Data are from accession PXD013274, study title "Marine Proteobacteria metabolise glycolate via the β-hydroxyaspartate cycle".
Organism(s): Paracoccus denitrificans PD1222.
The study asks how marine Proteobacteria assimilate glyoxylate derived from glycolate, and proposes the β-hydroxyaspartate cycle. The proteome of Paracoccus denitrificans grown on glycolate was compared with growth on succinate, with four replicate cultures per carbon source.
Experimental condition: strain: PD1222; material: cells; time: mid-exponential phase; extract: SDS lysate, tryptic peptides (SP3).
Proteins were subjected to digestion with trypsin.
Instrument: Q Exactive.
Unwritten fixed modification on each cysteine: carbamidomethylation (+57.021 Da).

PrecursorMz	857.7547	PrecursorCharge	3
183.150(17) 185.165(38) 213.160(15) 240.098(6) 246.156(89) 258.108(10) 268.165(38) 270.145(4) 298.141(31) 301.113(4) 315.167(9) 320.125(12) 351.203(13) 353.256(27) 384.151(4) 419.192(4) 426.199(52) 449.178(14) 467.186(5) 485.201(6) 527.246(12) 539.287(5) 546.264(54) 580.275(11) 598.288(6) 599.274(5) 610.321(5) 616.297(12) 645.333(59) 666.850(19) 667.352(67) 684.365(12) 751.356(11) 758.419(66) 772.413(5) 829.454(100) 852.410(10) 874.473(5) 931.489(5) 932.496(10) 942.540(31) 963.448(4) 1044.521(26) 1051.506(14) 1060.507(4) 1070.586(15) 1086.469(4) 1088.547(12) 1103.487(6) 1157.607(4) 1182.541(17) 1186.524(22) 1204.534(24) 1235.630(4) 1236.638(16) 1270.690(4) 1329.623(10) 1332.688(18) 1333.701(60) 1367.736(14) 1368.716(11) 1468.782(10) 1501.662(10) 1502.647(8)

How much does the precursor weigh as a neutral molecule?
In daltons, 2570.242, from (m/z − 1.00728) × 3.

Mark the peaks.
internal LV-CO (185.17), internal LV (213.16), internal EQ-H2O (240.10), y2 (246.16), internal EQ (258.11), internal TPA (270.15), internal PAE (298.14), b3 (301.11), b4-H2O (384.15), internal PAEQ (426.20), b5-H2O (485.20), internal PAEQL (539.29), y5 (546.26), b6-H2O (598.29), b6-NH3 (599.27), internal PAEQLA (610.32), b6 (616.30), y6 (645.33), y13++ (684.37), y7 (758.42), y8 (829.45), y9 (942.54), y10 (1070.59), b11-NH3 (1086.47), b11 (1103.49), b12-H2O (1186.52), b12 (1204.53), y12 (1270.69), y13 (1367.74), y14 (1468.78), b15 (1501.66)

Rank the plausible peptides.
EGNTTLSDDGLTPAEQLALVNADAR
How sure: almost certain
Competing matches: n/a

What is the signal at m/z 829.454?
The ion observed at m/z 829.454 is y8. It represents the last 8 residues (ALVNADAR), charge 1+.

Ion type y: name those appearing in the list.
y2, y5, y6, y7, y8, y9, y10, y12, y13 and y14.

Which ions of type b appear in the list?
b3, b6, b11, b12 and b15.

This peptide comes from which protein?
Polyphosphate kinase (ppk, A1B1L3), residues 84 to 108.